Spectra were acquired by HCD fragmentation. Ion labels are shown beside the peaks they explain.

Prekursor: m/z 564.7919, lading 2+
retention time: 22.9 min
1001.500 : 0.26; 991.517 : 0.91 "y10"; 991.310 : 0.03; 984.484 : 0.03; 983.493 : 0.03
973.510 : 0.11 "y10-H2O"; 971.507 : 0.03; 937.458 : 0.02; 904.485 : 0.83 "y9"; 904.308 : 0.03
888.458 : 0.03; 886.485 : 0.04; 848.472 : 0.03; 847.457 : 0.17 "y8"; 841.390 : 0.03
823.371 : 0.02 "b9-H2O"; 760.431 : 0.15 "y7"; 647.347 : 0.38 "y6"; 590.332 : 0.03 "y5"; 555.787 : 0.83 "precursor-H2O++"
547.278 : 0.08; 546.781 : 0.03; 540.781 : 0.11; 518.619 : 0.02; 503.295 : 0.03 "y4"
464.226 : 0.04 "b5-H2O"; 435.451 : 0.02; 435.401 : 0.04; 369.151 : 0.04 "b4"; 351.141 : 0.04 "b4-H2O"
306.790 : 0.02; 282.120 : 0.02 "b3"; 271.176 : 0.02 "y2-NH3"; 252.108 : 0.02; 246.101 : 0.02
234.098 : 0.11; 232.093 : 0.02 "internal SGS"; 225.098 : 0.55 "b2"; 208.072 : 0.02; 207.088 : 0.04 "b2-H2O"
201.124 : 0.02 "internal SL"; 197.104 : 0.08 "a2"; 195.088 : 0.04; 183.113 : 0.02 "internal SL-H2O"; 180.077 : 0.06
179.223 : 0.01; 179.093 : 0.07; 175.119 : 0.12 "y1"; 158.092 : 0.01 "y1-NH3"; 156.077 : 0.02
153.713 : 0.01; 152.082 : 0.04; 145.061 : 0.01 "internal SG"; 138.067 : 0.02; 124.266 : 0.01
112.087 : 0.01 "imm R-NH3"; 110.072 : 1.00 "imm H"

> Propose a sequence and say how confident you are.
HSGSLGSSQLR
Chance of being right: 0.99

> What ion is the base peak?
The peak at m/z 110.072 belongs to imm H, i.e. the immonium ion of histidine.